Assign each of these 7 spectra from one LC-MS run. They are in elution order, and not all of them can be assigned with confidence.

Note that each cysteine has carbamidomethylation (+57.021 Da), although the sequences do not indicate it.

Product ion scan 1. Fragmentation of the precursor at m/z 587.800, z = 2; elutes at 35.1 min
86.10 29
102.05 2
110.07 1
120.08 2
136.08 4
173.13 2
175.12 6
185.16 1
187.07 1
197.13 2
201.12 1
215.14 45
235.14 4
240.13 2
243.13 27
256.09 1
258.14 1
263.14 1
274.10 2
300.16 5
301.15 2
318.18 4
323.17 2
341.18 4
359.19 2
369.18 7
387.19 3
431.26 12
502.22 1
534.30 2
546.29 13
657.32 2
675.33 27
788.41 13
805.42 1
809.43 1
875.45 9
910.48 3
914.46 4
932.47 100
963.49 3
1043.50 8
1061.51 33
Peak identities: none made
Suggested sequence: no confident match

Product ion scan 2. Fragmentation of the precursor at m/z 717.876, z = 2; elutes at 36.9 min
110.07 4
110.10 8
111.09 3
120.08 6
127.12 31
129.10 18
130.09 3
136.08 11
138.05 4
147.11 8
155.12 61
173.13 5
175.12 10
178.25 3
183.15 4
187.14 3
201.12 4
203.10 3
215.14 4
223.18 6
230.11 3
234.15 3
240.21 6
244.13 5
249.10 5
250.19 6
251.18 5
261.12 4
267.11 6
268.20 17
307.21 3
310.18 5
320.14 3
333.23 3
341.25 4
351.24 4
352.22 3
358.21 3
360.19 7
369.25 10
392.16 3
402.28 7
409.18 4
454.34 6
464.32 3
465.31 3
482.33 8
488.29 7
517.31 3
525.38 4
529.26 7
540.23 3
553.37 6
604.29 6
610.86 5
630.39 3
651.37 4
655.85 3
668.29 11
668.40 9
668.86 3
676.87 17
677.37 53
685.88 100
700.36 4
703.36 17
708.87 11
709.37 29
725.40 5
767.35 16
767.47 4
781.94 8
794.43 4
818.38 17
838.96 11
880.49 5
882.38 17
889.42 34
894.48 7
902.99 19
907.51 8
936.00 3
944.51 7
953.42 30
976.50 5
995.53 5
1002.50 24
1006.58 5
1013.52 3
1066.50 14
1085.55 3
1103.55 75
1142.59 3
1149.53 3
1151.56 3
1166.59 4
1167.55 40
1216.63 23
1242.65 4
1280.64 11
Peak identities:
ion	m/z
y1	175.12
y3	409.18
y4	540.23
y5	668.29
y6	767.35
y7	882.38
y8	953.42
y9	1066.50
y10	1167.55
y11	1280.64
b1	155.12
b2	268.20
b3	369.25
b4	482.33
b5	553.37
b6	668.40
b7	767.47
y3-NH3	392.16
y5-CH4SO	604.29
y6-CH4SO	703.36
y7-CH4SO	818.38
y8-CH4SO	889.42
y9-CH4SO	1002.50
y10-CH4SO	1103.55
y11-CH4SO	1216.63
b2-H2O	250.19
b2-NH3	251.18
b3-H2O	351.24
b3-NH3	352.22
b4-H2O	464.32
b4-NH3	465.31
b6-NH3	651.37
a1	127.12
a2	240.21
a3	341.25
a4	454.34
a5	525.38
precursor-CH4SO++	685.88
precursor-H2O++	708.87
precursor-NH3++	709.37
Suggested sequence: [Delta:H(2)C(2)]-KLTLADVQMSM[Oxidation]R (prob. 85%); alternatively other (prob. 15%)
Theoretical neutral mass: 1433.7371 Da
Stretches of unproven order: S10-M11

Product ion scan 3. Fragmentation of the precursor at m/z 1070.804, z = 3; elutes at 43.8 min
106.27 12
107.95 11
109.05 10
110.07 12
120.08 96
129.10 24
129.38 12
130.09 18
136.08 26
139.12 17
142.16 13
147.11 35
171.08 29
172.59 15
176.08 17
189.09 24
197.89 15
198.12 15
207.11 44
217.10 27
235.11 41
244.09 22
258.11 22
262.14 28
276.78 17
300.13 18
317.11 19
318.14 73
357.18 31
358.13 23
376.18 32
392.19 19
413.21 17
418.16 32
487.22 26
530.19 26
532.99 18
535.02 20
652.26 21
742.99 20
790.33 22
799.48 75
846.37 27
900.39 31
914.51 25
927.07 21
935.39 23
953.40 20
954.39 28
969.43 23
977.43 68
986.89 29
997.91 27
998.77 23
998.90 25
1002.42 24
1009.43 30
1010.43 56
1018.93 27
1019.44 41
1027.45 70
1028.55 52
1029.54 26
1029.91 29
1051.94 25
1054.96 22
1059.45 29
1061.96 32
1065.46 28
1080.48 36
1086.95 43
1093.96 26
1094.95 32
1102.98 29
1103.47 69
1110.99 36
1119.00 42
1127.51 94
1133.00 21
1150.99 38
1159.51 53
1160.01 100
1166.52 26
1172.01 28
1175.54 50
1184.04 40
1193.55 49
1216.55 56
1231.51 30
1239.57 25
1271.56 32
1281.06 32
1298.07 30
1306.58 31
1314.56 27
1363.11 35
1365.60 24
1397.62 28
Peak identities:
ion	m/z
y1	147.11
y2	262.14
y3	376.18
y7	846.37
y9	1080.48
y10	1193.55
y19++	1059.45
y20++	1102.98
y21++	1159.51
b2	235.11
b6	652.26
y1-H2O	129.10
y1-NH3	130.09
y4-NH3	487.22
y8-NH3	900.39
y10-H2O	1175.54
y18-NH3++	1002.42
y19-CH4SO++	1027.45
y20-H2O++	1093.96
y21-CH4SO++	1127.51
y21-NH3++	1150.99
y23-NH3++	1271.56
b2-H2O	217.10
b3-H2O	318.14
a2	207.11
int(SND)	317.11
int(DQI)	357.18
int(NDQ)	358.13
int(TSND)	418.16
imm. F	120.08
imm. Y	136.08
y21++ isotope	1160.01
Suggested sequence: FSTSNDQIISPASQM[Oxidation]ALGDIYANNNQNDK with a calcium ion in place of two protons (+37.947 Da); the site is not settled (prob. 40%); alternatively other (prob. 60%)

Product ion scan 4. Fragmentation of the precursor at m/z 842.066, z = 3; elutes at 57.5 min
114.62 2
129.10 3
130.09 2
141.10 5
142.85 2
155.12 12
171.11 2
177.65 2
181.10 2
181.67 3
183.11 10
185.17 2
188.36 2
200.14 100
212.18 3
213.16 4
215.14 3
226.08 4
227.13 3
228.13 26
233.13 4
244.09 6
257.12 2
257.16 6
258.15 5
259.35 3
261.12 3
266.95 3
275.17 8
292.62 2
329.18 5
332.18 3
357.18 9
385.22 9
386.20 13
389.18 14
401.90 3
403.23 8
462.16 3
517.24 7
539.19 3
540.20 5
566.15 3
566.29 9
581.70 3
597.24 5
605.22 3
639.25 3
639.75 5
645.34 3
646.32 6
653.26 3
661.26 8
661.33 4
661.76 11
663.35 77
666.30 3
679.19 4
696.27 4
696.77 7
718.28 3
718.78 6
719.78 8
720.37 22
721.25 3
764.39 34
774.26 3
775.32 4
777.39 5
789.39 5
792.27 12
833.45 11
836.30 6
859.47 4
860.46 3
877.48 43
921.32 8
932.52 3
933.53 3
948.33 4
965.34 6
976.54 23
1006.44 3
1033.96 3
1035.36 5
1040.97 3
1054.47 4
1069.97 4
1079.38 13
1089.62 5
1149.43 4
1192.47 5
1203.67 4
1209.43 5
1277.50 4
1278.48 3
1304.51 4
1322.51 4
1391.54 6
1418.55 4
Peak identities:
ion	m/z
y2	275.17
y3	403.23
y4	566.29
y5	663.35
y5++	332.18
y6	764.39
y7	877.48
y8	976.54
y9	1089.62
y10	1203.67
b2	228.13
b7	836.30
b8	965.34
b9	1079.38
b10	1192.47
y1-H2O	129.10
y1-NH3	130.09
y2-H2O	257.16
y2-NH3	258.15
y3-H2O	385.22
y3-NH3	386.20
y5-NH3	646.32
y7-H2O	859.47
y17-H2O++	1040.97
a2	200.14
int(LV-CO)	185.17
int(LV)	213.16
int(EN-H2O)	226.08
int(PY-CO)	233.13
int(EN)	244.09
int(QQ)	257.12
int(PY)	261.12
int(LEN)	357.18
int(PYQ)	389.18
int(PYQQ)	517.24
Suggested sequence: NIPTEDLENLENLVLTPYQQK plus an iron(III) ion in place of three protons (+52.911 Da), site not determined (prob. 90%)

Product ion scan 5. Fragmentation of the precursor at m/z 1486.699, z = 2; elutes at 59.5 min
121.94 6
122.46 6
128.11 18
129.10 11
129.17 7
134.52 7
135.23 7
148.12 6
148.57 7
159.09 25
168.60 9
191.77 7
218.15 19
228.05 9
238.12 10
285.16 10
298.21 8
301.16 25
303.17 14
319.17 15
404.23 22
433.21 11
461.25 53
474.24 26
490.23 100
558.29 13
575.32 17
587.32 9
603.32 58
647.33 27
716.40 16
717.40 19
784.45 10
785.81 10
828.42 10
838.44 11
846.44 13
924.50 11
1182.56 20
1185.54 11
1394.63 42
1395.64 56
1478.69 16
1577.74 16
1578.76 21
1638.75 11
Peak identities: none made
Suggested sequence: unassigned

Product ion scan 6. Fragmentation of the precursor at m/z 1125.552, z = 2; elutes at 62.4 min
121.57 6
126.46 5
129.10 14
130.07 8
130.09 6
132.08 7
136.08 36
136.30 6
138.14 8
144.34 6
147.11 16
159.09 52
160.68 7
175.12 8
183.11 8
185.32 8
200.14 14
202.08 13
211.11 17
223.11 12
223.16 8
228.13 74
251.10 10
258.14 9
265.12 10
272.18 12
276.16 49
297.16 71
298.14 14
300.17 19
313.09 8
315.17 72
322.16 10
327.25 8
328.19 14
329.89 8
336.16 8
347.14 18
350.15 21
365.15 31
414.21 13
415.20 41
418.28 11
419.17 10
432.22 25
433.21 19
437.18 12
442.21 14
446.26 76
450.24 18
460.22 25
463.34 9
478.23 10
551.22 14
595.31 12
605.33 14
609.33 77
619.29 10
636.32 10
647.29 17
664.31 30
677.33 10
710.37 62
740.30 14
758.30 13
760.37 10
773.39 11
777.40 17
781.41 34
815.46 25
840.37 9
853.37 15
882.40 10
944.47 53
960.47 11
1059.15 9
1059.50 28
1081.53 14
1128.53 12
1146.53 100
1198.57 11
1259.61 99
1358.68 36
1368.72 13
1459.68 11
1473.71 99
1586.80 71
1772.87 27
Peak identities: none made
Suggested sequence: unidentified

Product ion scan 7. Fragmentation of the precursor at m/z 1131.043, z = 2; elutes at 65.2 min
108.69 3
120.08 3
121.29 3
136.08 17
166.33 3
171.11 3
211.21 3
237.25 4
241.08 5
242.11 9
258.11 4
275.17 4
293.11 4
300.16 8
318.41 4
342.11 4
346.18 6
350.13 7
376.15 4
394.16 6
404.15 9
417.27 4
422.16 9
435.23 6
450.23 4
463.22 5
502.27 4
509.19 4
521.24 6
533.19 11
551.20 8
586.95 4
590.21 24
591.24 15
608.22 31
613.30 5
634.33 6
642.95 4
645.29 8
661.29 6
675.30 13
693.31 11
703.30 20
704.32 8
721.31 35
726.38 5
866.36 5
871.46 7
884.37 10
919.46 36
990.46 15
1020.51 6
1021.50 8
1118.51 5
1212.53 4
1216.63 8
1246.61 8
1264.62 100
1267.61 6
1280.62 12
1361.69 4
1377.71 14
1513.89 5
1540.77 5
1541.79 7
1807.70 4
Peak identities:
ion	m/z
y3	275.17
y5	521.24
y6	634.33
y9	919.46
y10	1020.51
y12	1264.62
y13	1377.71
y14	1540.77
b4	551.20
b5	608.22
b6	721.31
b7	884.37
y7-NH3	704.32
y12-H2O	1246.61
b5-H2O	590.21
b6-H2O	703.30
b7-H2O	866.36
int(GL)	171.11
int(YE)	293.11
int(EGL)	300.16
int(PFT)	346.18
int(YEG)	350.13
int(YEGL)	463.22
int(PTSIMD)	645.29
imm. F	120.08
imm. Y	136.08
Suggested sequence: [Carbamyl]-TNYEGLYIPFTPTSIMDGAK (prob. 85%); alternatively other (prob. 15%)
Theoretical neutral mass: 2260.0722 Da
Stretches of unproven order: T1-E4, P9-F10, P12-S14, M16-D17, G18-K20

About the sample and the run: Species: Prevotella intermedia ATCC 25611 = DSM 20706. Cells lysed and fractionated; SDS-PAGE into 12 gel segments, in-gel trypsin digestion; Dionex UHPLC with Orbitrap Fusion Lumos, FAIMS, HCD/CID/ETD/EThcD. Recorded for this sample: strain: ATCC 25611. Cleaved with trypsin. Recorded on Orbitrap Fusion Lumos.